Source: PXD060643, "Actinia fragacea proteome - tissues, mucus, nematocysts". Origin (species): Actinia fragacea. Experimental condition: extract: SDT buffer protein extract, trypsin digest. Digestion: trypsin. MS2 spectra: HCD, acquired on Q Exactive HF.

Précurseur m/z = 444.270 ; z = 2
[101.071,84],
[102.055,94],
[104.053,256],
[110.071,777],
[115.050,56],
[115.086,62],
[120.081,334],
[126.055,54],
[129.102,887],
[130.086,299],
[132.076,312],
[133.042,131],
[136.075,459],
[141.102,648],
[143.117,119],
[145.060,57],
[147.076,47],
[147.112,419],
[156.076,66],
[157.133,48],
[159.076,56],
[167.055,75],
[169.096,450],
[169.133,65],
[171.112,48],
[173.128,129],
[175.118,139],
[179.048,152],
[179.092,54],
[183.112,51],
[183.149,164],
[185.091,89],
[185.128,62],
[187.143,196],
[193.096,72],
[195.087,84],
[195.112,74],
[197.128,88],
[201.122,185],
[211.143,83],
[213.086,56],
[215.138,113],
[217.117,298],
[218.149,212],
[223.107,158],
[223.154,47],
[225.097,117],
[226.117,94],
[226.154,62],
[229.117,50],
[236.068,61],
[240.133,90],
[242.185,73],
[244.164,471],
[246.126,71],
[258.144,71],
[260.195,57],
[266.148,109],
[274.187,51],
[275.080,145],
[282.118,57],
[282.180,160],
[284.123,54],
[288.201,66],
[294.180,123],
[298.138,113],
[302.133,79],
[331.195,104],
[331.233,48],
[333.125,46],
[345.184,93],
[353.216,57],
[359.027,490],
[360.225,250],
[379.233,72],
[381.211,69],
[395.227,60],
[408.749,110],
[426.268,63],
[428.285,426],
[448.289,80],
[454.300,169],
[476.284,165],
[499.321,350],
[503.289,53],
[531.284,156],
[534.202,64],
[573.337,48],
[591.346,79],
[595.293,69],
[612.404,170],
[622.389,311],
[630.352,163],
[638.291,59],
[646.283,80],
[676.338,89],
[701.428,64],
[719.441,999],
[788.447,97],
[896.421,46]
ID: APPPAPLPK
Confidence in the match: 0.99
Mods: none; Formula: C43H70N10O10; Theoretical neutral mass: 886.5276 Da; Matched intensity: 37%; Measured neutral mass: 886.525 Da
Assignments: 129.102 (y1-H2O); 130.086 (y1-NH3); 141.102 (a2); 147.112 (y1); 169.096 (b2); 226.154 (y2-H2O); 244.164 (y2); 266.148 (b3); 282.180 (int. APL); 360.225 (y7^2); 379.233 (int. PAPL); 408.749 (y8^2); 454.300 (y4); 476.284 (int. PPAPL); 531.284 (b6); 573.337 (int. PPPAPL); 622.389 (y6); 719.441 (y7)